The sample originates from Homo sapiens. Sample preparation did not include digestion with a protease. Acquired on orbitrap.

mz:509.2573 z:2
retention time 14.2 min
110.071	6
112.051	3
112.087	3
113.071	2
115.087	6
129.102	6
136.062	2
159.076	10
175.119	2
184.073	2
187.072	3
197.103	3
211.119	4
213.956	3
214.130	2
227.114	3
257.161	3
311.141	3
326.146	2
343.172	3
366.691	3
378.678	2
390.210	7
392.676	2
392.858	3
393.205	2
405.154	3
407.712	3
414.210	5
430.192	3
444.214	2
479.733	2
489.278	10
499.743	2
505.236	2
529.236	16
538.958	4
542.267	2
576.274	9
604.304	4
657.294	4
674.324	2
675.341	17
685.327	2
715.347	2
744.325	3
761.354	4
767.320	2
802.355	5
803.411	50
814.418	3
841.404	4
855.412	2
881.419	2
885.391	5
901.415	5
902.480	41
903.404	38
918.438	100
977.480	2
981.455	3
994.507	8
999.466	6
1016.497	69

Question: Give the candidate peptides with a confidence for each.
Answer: DARADQSRV
Conf.: 99%

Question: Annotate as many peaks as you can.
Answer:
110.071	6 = ?
112.051	3 = ?
112.087	3 = imm(R-NH3)
113.071	2 = ?
115.087	6 = ?
129.102	6 = ?
136.062	2 = ?
159.076	10 = a2+
175.119	2 = ?
184.073	2 = ?
187.072	3 = b2+
197.103	3 = ?
211.119	4 = ?
213.956	3 = ?
214.130	2 = ?
227.114	3 = ?
257.161	3 = y2-NH3+
311.141	3 = ?
326.146	2 = b3-NH3+
343.172	3 = b3+
366.691	3 = ?
378.678	2 = ?
390.210	7 = ?
392.676	2 = ?
392.858	3 = ?
393.205	2 = ?
405.154	3 = ?
407.712	3 = y7-NH3++
414.210	5 = b4+
430.192	3 = ?
444.214	2 = ?
479.733	2 = ?
489.278	10 = y4+
499.743	2 = ?
505.236	2 = ?
529.236	16 = b5+
538.958	4 = ?
542.267	2 = ?
576.274	9 = ?
604.304	4 = y5+
657.294	4 = b6+
674.324	2 = ?
675.341	17 = y6+
685.327	2 = ?
715.347	2 = ?
744.325	3 = b7+
761.354	4 = ?
767.320	2 = ?
802.355	5 = ?
803.411	50 = ?
814.418	3 = y7-NH3+
841.404	4 = ?
855.412	2 = ?
881.419	2 = ?
885.391	5 = ?
901.415	5 = ?
902.480	41 = y8+
903.404	38 = ?
918.438	100 = ?
977.480	2 = ?
981.455	3 = ?
994.507	8 = ?
999.466	6 = ?
1016.497	69 = ?

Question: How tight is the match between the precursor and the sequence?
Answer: Taking 509.2572 as the calculated m/z, the error equals +0.1 ppm.

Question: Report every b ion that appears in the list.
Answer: b2, b3, b4, b5, b6 and b7.